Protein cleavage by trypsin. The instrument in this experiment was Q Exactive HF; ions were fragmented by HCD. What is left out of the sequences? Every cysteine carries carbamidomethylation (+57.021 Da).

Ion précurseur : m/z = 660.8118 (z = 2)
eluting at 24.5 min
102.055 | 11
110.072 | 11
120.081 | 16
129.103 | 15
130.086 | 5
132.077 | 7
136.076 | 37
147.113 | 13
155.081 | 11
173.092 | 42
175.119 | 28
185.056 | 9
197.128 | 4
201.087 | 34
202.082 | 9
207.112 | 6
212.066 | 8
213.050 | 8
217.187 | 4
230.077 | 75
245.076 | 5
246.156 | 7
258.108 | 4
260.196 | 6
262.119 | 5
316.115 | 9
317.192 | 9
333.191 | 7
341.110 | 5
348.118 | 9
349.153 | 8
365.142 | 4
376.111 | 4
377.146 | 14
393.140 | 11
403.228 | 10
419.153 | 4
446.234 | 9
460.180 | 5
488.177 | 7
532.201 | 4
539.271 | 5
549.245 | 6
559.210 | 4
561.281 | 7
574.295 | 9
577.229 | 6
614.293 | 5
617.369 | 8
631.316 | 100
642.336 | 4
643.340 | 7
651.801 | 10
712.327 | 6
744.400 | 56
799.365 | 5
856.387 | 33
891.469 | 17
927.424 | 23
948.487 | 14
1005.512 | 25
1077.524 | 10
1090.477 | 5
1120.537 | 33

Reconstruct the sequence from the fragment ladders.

The precursor at m/z 660.8118, charge 2+, has a neutral mass of 1319.609 Da.

y series read C-terminus first; origin at water plus a proton (19.018):
y1 175.119: +156.101 = R
y2 246.156: +71.037 = A
y3 317.192: +71.036 = A
y4 446.234: +129.042 = E
y5 574.295: +128.061 = Q
y6 631.316: +57.021 = G
y7 744.400: +113.084 = L/I
y8 891.469: +147.069 = F
y9 948.487: +57.018 = G
y10 1005.512: +57.025 = G
y11 1120.537: +115.025 = D
The whole peptide (MH+) lies 200.08 above the last y ion, matching a gap (could be A + E, in either order)

For the b series, read from the N-terminus and start from a proton (1.007):
b2 201.087: +200.080 = a gap (could be A + E, in either order)
b3 316.115: +115.028 = D
b ion 577.229: +261.114 = a gap (could be F + N, in either order)

The steps fix [200.080]DGGFLGQEAAR, where a mass stands for residues that they leave open. Any L could be I.

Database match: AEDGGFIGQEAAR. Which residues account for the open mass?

200.080 Da is AE, whose residues add up to 200.080.
The peptide's calculated mass is 1319.611 Da.

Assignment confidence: confident, 99%
Assignments:
ion	m/z
y(1)	175.119
y(2)	246.156
y(3)	317.192
y(4)	446.234
y(5)	574.295
y(6)	631.316
y(7)	744.400
y(8)	891.469
y(9)	948.487
y(10)	1005.512
y(11)	1120.537
b(2)	201.087
b(3)	316.115
b(6)	577.229
y(6)-NH3	614.293
b(6)-H2O	559.210
a(2)	173.092
parent-H2O++	651.801
internal-ED	245.076
internal-QE	258.108
internal-GGF	262.119
internal-DGGF	377.146
imm(E)	102.055
imm(F)	120.081
Likely also present: DNYAGSYCEIK/2 at m/z 660.28, with y(1) 147.113, b(2) 230.077, y(2) 260.196, b(3) 393.140, y(6) 799.365, y(7) 856.387, y(8) 927.424